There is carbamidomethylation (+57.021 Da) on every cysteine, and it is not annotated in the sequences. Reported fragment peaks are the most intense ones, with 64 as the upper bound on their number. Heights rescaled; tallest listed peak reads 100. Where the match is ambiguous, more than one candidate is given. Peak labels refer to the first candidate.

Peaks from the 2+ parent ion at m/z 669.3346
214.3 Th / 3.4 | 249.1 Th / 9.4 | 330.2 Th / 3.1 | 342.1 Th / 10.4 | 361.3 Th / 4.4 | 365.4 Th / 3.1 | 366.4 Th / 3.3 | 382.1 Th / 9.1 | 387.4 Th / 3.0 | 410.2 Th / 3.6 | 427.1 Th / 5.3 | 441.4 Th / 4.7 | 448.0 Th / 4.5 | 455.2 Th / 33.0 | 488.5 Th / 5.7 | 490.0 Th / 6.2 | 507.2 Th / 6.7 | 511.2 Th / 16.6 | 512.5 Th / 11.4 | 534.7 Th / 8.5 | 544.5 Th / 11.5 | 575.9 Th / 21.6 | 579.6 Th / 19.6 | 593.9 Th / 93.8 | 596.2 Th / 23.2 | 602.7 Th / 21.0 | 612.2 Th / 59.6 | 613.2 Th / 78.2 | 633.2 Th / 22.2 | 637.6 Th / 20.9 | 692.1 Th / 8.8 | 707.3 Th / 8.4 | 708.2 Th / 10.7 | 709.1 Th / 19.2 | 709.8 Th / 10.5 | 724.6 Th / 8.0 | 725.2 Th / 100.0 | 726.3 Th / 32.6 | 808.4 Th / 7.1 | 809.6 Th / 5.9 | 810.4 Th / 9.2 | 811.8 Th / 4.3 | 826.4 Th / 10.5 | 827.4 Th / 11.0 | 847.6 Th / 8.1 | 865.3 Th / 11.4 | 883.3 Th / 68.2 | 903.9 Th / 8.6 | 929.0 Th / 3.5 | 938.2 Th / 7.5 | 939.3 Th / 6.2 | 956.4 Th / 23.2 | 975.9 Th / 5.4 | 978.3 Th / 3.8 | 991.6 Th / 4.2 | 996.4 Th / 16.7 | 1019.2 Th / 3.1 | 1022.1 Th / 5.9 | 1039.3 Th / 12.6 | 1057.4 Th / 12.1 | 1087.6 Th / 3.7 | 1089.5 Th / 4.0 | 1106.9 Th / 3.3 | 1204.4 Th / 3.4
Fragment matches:
| m/z | ion |
|---|---|
| 382.1 | y3 |
| 511.2 | y4 |
| 612.2 | y5 |
| 725.2 | y6 |
| 826.4 | y7 |
| 883.3 | y8 |
| 996.4 | y9 |
| 342.1 | b3 |
| 455.2 | b4 |
| 613.2 | b6 |
| 827.4 | b8 |
| 956.4 | b9 |
| 1057.4 | b10 |
| 707.3 | y6-H2O |
| 808.4 | y7-H2O |
| 865.3 | y8-H2O |
| 596.2 | b6-NH3 |
| 810.4 | b8-NH3 |
Interpretation: VNQIGTLTETFD - 0.99
Elemental formula: C58H92N14O22 | Monoisotopic mass: 1336.6511 Da | Precursor error: +2.7 ppm | Share of listed intensity explained: 51% | Protein: Enolase (eno, P37869) | Organism: Bacillus subtilis | Observed mass: 1336.655 Da | Peptide ends: one end was not made by the enzyme | Residues the ladder does not order: V1-Q3, F11-D12

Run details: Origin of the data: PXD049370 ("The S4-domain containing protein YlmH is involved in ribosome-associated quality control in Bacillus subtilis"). Sample from Bacillus subtilis subsp. subtilis str. 168. Sample details: strain: 168; material: cells; medium: LB; extract: anti-FLAG affinity pull-down, in-gel tryptic digest. Enzyme: trypsin. Measurements were performed with Q Exactive Plus as the instrument. Fragment masses are of low resolution, good to about 0.5 m/z.